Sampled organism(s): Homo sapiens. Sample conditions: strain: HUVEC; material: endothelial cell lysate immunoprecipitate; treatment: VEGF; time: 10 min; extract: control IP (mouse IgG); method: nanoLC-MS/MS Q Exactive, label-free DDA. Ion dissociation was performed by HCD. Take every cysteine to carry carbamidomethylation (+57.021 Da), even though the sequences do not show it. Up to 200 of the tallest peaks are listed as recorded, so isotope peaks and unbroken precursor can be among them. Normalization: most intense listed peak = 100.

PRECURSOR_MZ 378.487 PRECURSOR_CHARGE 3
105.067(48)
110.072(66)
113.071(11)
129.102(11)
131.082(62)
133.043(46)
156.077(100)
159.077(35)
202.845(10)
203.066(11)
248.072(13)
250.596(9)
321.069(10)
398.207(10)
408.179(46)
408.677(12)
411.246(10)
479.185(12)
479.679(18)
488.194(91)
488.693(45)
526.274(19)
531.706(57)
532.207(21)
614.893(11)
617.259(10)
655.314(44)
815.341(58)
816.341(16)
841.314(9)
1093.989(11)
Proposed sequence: ASCCEDRVH
P(correct): 99%
Runners-up: nothing close
Mods: only the fixed ones
Monoisotopic mass: 1132.4390 Da
Share of listed intensity explained: 84%
Protein: Progranulin (GRN, P28799)
Taxon: Homo sapiens
Fragment matches: 110.07 imm H, 131.08 a2, 133.04 imm C(cam), 156.08 y1, 159.08 b2, 248.07 internal-SC, 321.07 internal-CC, 408.18 y6^2, 408.68 y6^2 iso1, 411.25 y3, 479.19 y7-H2O^2, 479.68 y7-NH3^2, 488.19 y7^2, 488.69 y7^2 iso1, 526.27 y4, 531.71 y8^2, 532.21 y8^2 iso1, 655.31 y5, 815.34 y6, 816.34 y6 iso1